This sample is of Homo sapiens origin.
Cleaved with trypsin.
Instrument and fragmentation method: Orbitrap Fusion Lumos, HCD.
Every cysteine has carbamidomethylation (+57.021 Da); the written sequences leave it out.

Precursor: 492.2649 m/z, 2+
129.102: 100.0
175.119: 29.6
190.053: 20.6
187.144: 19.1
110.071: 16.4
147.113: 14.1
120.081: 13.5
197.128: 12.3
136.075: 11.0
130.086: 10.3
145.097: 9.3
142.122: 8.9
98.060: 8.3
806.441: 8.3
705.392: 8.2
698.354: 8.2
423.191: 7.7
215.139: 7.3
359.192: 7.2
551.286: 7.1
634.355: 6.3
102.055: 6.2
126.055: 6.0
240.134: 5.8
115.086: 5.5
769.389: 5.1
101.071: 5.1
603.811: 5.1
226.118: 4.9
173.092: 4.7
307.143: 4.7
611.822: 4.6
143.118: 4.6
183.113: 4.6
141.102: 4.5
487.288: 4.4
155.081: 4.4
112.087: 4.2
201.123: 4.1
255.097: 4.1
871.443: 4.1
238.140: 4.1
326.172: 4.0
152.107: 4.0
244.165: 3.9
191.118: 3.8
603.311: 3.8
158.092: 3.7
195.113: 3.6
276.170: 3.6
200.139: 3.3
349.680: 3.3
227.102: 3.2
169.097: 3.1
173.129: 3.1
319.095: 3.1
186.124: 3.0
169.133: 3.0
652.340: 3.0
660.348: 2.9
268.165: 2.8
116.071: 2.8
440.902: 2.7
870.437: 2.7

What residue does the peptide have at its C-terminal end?
Lysine, K.

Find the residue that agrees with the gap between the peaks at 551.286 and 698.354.
Spacing 147.068 -> phenylalanine (F), residue mass 147.068.

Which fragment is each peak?
102.055 is imm E, 120.081 is imm F, 129.102 is y1-H2O, 130.086 is y1-NH3, 147.113 is y1, 187.144 is a2, 197.128 is b2-H2O, 215.139 is b2, 268.165 is b3-H2O, 349.680 is y5++, 359.192 is y3-CH4SO, 423.191 is y3, 487.288 is y4-CH4SO, 551.286 is y4, 634.355 is y5-CH4SO, 698.354 is y5, 705.392 is y6-CH4SO, 769.389 is y6, 806.441 is y7-CH4SO, 870.437 is y7

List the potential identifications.
- ITAFKM(ox)EK 99%

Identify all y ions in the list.
y1, y3, y4, y5, y6 and y7.

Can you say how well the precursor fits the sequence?
From the calculated m/z, 492.2652, an error of -0.5 ppm follows.

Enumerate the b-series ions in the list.
b2.

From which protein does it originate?
Exosome complex component RRP45 (EXOSC9, Q06265), residues 293 to 300.